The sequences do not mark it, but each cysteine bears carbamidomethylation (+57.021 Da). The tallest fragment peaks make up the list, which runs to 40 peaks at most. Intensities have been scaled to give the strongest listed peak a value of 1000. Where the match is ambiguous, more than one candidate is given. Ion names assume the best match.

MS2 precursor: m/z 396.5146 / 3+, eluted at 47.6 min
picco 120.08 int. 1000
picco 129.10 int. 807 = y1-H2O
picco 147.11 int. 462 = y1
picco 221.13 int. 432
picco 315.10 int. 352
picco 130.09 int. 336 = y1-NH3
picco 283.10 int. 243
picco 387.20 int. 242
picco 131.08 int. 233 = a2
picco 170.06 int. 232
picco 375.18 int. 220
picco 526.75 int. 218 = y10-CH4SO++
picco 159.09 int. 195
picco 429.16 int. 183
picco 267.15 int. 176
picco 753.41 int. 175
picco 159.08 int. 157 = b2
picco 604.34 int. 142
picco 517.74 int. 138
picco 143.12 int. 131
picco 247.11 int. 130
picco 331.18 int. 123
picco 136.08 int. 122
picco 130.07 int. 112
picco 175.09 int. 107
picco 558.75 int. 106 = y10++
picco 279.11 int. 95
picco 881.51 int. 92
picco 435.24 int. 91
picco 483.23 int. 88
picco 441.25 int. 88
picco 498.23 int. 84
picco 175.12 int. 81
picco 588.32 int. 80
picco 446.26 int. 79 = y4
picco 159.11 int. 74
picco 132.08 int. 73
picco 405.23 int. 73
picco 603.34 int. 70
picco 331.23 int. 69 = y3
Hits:
* ASVM[Oxidation]ADIDALK + a calcium ion in place of two protons (+37.947 Da) (site open) | 0.90
Source protein: Apolipoprotein A-I (LOC127362115, A0A8P4GDQ8)
Protein positions: 104-114
Protein's organism: Dicentrarchus labrax
Measured neutral mass: 1186.522 Da

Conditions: Biological source: Dicentrarchus labrax. Conditions of this sample: material: blood serum. Protein cleavage by trypsin. Instrument of acquisition: Orbitrap Exploris 480.